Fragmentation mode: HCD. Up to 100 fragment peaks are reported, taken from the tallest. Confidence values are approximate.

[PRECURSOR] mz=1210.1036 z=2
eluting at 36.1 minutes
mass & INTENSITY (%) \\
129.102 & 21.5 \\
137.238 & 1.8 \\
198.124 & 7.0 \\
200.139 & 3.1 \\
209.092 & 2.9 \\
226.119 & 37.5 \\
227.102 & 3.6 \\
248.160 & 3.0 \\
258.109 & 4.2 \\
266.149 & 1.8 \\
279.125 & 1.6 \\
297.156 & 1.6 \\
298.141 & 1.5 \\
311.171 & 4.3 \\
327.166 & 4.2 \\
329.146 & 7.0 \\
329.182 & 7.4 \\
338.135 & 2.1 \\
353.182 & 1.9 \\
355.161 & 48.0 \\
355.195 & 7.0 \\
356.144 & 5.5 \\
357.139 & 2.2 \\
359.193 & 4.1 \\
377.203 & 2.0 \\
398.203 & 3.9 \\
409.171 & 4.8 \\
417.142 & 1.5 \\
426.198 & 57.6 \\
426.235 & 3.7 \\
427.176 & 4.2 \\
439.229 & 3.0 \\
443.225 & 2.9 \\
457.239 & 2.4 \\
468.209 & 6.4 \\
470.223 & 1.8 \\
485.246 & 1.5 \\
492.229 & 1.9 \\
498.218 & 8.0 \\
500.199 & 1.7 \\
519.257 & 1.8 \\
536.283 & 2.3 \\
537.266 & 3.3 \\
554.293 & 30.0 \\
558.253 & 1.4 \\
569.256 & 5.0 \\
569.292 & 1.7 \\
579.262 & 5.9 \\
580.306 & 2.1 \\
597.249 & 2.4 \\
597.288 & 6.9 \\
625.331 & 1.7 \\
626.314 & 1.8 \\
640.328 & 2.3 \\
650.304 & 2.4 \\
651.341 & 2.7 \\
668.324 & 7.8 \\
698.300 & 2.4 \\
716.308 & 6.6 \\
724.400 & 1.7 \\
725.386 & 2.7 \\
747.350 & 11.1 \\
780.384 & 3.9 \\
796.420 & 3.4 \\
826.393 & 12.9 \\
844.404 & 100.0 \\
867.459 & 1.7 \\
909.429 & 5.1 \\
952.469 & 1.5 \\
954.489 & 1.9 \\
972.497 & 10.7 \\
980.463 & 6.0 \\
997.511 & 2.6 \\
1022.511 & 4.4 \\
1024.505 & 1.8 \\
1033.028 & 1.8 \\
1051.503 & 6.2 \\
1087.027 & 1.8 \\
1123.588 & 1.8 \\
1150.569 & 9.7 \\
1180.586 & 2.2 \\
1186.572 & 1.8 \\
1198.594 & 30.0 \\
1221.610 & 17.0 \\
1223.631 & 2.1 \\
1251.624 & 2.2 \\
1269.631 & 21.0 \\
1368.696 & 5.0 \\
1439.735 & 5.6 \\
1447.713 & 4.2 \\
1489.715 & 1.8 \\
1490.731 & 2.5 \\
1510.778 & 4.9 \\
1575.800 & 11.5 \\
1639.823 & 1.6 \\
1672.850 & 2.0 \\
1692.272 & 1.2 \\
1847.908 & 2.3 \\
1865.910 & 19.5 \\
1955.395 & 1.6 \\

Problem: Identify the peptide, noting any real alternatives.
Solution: PQEAKPQ[Deamidated]EAAVAPEKPPASDETK
Est. probability: 0.99

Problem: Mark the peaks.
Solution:
| m/z | ion |
|---|---|
| 248.160 | y2+ |
| 377.203 | y3+ |
| 492.229 | y4+ |
| 579.262 | y5+ |
| 650.304 | y6+ |
| 747.350 | y7+ |
| 844.404 | y8+ |
| 972.497 | y9+ |
| 1198.594 | y11+ |
| 1269.631 | y12+ |
| 1368.696 | y13+ |
| 1439.735 | y14+ |
| 1510.778 | y15+ |
| 1639.823 | y16+ |
| 1865.910 | y18+ |
| 997.511 | y19++ |
| 1033.028 | y20++ |
| 226.119 | b2+ |
| 355.161 | b3+ |
| 426.198 | b4+ |
| 554.293 | b5+ |
| 651.341 | b6+ |
| 780.384 | b7+ |
| 909.429 | b8+ |
| 980.463 | b9+ |
| 1051.503 | b10+ |
| 1150.569 | b11+ |
| 1221.610 | b12+ |
| 1447.713 | b14+ |
| 1575.800 | b15+ |
| 1672.850 | b16+ |
| 129.102 | y1-H2O+ |
| 359.193 | y3-H2O+ |
| 826.393 | y8-H2O+ |
| 954.489 | y9-H2O+ |
| 1180.586 | y11-H2O+ |
| 1251.624 | y12-H2O+ |
| 626.314 | y12-H2O++ |
| 1847.908 | y18-H2O+ |
| 1024.505 | y20-NH3++ |
| 209.092 | b2-NH3+ |
| 338.135 | b3-NH3+ |
| 409.171 | b4-NH3+ |
| 536.283 | b5-H2O+ |
| 537.266 | b5-NH3+ |
| 198.124 | a2+ |
| 327.166 | a3+ |
| 398.203 | a4+ |
| 952.469 | a9+ |
| 200.139 | internal AK |
| 227.102 | internal PQ[Deamidated] |
| 258.109 | internal QE |
| 266.149 | internal PPA |
| 298.141 | internal APE |
| 311.171 | internal EAK-H2O |
| 329.146 | internal QEA |
| 329.182 | internal EAK |
| 353.182 | internal PPAS |
| 355.195 | internal KPQ[Deamidated] |
| 356.144 | internal PQ[Deamidated]E |
| 426.235 | internal EAKP |
| 457.239 | internal QEAK |
| 468.209 | internal PPASD |
| 498.218 | internal PQ[Deamidated]EAA |
| 500.199 | internal PASDE |
| 597.249 | internal PPASDE |
| 597.288 | internal PQ[Deamidated]EAAV |

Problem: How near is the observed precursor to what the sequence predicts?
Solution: Compared with the calculated m/z (1210.1030), the error amounts to +0.5 ppm.

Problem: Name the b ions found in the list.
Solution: b2, b3, b4, b5, b6, b7, b8, b9, b10, b11, b12, b14, b15 and b16.